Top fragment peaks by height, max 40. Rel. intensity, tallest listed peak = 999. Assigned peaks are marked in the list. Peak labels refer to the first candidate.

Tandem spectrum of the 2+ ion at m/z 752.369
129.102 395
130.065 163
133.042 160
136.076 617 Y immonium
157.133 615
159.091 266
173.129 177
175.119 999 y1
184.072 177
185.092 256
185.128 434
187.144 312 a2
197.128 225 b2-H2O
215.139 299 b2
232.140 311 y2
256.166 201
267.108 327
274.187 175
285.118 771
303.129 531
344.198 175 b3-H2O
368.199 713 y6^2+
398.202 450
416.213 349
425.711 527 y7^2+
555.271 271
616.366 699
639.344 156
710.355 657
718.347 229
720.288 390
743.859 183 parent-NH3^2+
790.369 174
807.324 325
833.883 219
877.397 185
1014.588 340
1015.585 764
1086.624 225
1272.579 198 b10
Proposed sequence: ITFYEDRAFQ[+0.9840]GR, probability 0.75
Observed mass: 1502.723 Da

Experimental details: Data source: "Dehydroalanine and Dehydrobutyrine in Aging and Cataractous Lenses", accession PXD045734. The sample comes from Homo sapiens. Recorded for this sample: material: lens fiber cells; extract: urea-insoluble fraction; lens region: outer nucleus. Proteolysis was carried out with trypsin. Instrument and fragmentation method: Q Exactive, HCD.